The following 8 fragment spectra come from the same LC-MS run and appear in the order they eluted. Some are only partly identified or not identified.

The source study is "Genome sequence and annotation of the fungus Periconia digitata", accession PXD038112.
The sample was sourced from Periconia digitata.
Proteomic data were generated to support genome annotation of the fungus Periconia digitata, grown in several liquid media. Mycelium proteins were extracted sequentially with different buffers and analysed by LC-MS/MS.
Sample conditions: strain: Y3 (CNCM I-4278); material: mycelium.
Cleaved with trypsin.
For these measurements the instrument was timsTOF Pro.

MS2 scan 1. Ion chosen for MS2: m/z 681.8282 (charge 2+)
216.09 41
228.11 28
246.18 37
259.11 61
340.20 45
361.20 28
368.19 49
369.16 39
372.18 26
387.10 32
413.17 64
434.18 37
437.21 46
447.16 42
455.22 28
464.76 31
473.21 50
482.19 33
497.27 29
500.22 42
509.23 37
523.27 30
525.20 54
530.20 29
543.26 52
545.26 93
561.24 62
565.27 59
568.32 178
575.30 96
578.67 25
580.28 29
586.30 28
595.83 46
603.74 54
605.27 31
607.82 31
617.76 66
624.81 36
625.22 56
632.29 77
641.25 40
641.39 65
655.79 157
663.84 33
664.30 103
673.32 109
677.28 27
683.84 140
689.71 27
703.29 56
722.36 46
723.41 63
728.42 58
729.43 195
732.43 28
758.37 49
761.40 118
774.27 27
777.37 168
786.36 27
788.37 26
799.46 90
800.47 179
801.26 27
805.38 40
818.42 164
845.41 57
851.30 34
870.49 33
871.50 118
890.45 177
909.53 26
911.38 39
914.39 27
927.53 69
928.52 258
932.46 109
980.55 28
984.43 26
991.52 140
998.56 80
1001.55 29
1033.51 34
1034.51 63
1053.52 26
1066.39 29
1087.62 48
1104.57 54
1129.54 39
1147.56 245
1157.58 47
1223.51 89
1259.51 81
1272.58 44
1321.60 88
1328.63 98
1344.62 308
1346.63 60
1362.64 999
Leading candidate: TNGGTNGSVDVDVK [confident]
Theoretical neutral mass: 1361.6423 Da | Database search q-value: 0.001 | Organism: Periconia digitata
Fragment annotation: 216.09 is b2, 246.18 is y2, 361.20 is y3, 413.17 is b5-18, 565.27 is y12-18^2, 575.30 is y5, 673.32 is parent-17^2, 761.40 is y7, 818.42 is y8, 932.46 is y9, 984.43 is b11-18, 1033.51 is y10, 1129.54 is y12-18, 1147.56 is y12, 1362.64 is parent

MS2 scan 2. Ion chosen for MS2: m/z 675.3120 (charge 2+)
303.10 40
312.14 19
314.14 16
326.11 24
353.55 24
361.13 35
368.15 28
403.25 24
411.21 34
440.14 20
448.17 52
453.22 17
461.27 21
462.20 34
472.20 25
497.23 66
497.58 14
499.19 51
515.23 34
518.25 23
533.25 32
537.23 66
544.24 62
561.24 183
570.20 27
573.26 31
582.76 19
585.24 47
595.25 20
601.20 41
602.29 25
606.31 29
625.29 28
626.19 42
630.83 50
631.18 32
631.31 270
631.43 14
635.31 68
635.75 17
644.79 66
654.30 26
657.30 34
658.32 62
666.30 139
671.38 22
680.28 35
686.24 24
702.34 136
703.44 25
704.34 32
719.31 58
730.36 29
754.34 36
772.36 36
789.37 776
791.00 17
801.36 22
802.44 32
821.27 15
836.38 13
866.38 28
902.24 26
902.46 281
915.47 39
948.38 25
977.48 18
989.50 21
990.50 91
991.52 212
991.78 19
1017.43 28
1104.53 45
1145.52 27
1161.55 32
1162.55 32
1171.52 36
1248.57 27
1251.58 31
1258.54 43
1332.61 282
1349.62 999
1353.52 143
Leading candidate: TSGDSLSANDNIR [confident]
Theoretical neutral mass: 1348.6219 Da | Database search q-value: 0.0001 | Organism: Periconia digitata
Fragment annotation: 361.13 is b4, 448.17 is b5, 533.25 is a6, 544.24 is y10-17^2, 561.24 is b6, 631.31 is y5, 666.30 is parent-18^2, 702.34 is y6, 719.31 is b8, 772.36 is y7-17, 789.37 is y7, 902.46 is y8, 948.38 is b10, 989.50 is y9, 1104.53 is y10, 1161.55 is y11, 1162.55 is y11 iso1, 1248.57 is y12, 1349.62 is parent

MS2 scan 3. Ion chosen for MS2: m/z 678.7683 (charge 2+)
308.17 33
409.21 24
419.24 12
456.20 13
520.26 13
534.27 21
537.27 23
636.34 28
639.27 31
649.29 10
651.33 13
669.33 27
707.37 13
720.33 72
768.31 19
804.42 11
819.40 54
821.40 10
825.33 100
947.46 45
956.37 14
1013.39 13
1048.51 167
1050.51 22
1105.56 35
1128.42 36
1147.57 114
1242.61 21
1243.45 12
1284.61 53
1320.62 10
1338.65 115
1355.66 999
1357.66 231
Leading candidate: LDDGMGEYDDAR [probable]
Theoretical neutral mass: 1355.5300 Da | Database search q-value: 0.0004 | Organism: Periconia digitata
Fragment annotation: 639.27 is y5, 768.31 is y6, 825.33 is y7, 956.37 is y8, 1013.39 is y9, 1128.42 is y10, 1243.45 is y11

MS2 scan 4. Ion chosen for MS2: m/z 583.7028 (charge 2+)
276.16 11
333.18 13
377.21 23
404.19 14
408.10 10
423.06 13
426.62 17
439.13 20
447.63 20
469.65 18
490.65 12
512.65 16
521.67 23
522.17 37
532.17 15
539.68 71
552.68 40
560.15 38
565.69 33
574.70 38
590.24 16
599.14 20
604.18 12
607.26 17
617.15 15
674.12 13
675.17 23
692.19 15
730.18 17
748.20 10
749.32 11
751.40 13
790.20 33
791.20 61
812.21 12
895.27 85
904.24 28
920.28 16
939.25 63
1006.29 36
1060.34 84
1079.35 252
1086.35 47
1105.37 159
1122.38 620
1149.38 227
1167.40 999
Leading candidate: not identified

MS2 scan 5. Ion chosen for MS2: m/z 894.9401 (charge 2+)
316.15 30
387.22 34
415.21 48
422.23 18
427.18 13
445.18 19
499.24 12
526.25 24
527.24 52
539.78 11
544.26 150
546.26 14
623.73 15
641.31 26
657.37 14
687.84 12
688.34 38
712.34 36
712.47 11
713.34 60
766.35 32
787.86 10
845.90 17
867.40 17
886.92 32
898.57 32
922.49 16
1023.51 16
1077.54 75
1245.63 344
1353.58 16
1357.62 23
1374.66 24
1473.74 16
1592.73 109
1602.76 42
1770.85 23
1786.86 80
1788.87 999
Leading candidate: VSEVEPAPLTSTSEAGSK [probable]
Theoretical neutral mass: 1787.8789 Da | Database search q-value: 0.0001 | Organism: Periconia digitata
Fragment annotation: 316.15 is b3, 387.22 is a4, 415.21 is b4, 526.25 is b5-18, 544.26 is b5, 641.31 is b6, 687.84 is y14^2, 712.34 is b7, 766.35 is y8, 867.40 is y9, 922.49 is b9, 1023.51 is b10, 1077.54 is y11, 1245.63 is y13, 1357.62 is y14-17, 1374.66 is y14, 1473.74 is y15, 1602.76 is y16, 1788.87 is parent

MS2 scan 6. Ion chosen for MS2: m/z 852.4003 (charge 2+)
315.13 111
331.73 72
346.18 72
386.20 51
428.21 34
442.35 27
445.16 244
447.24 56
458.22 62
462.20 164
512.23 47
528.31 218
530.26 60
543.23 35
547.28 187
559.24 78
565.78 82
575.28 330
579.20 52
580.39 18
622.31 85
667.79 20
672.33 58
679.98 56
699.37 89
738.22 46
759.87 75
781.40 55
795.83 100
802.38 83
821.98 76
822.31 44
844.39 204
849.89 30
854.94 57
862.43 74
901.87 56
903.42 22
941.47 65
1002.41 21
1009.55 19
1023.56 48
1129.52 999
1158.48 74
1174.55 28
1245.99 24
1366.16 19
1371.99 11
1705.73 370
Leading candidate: ANEFIPEGC(+57.02)SAPVQGK [probable]
Theoretical neutral mass: 1702.7985 Da | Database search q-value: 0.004 | Organism: Periconia digitata
Fragment annotation: 315.13 is b3, 445.16 is b4-17, 462.20 is b4, 528.31 is y5, 575.28 is b5, 672.33 is b6, 759.87 is y14^2, 903.42 is y9, 1129.52 is y11, 1158.48 is b11-18

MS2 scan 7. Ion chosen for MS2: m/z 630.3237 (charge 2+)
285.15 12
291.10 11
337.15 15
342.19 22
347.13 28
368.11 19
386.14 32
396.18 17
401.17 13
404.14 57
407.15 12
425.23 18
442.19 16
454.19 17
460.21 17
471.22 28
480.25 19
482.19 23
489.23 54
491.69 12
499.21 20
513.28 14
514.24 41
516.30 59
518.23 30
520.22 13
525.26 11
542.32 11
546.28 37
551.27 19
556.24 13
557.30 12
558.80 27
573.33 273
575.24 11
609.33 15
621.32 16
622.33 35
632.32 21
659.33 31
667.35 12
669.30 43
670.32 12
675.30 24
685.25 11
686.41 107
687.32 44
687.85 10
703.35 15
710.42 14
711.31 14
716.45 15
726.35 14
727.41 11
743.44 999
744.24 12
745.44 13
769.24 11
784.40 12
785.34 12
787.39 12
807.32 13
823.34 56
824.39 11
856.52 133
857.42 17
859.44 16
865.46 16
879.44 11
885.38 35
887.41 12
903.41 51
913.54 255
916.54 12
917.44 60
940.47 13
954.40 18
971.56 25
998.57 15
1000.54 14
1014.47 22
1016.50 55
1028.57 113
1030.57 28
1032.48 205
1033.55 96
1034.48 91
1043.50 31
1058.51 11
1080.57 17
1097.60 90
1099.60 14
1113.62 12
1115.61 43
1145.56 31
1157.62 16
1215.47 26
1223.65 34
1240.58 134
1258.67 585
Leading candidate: GSSDGLGLGLNAAK [confident]
Theoretical neutral mass: 1258.6517 Da | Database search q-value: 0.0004 | Organism: Periconia digitata
Fragment annotation: 285.15 is internal GLN, 404.14 is b5, 499.21 is b6-18, 516.30 is y5, 556.24 is b7-18, 573.33 is y6, 621.32 is parent-18^2, 659.33 is a8, 669.30 is b8-18, 686.41 is y7, 687.32 is b8, 726.35 is b9-18, 743.44 is y8, 856.52 is y9, 857.42 is b10, 913.54 is y10, 1028.57 is y11, 1097.60 is y12-18, 1115.61 is y12

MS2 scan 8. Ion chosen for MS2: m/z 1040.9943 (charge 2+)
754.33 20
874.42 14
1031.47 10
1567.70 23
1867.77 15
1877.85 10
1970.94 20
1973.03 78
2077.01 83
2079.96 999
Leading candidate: VGDGAYGGTSPLMDANGVGVSR picked at isotope +1 [unlikely]; alternatively VGDGAYGGTSPLMDAN(+0.98)GVGVSR [unlikely]
Fragment annotation (top candidate): 874.42 is y9, 1031.47 is parent-18^2